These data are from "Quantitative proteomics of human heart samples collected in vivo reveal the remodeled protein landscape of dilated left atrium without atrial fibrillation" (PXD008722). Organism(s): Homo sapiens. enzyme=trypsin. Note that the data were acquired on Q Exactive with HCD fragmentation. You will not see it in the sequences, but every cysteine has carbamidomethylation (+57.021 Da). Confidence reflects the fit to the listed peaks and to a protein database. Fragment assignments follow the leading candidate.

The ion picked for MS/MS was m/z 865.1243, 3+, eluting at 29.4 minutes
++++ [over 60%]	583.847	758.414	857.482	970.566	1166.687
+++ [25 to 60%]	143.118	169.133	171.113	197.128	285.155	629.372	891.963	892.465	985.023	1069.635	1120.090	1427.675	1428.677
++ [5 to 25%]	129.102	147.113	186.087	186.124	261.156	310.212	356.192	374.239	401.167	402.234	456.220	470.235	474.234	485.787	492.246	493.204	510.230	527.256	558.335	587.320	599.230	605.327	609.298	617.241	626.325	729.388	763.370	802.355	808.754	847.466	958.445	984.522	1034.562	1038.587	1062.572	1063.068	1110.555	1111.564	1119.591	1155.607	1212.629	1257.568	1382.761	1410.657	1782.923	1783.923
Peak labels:
147.113 y1
402.234 y4
558.335 y5
629.372 y6
758.414 y7
857.482 y8
970.566 y9
485.787 y9++
1069.635 y10
1166.687 y11
583.847 y11++
1382.761 y13
1782.923 y17
891.963 y17++
984.522 y19++
1062.572 y21++
1119.591 y22++
171.113 b2
285.155 b3
356.192 b4
470.235 b5
527.256 b6
626.325 b7
1110.555 b12
1427.675 b15
129.102 y1-H2O
510.230 b6-NH3
609.298 b7-NH3
1410.657 b15-NH3
143.118 a2
169.133 int PV-CO
186.087 int NA
186.124 int GK
197.128 int PV
310.212 int PVL
401.167 int PSDT
617.241 int PSDTSE
892.465 y17++ 13C
985.023 y19++ 13C
1428.677 b15 13C
1783.923 y17 13C
Candidate: AVNANGVGKPSDTSEPVLVEARPGTK, probability 99%
Modifications: none | Elemental formula: C110H185N33O39 | Error: +0.1 ppm | Bond coverage: 18 of 25 | Order not fixed by the main ion series: A1-V2, G8-K9, P10-D12, S14-E15, P23-T25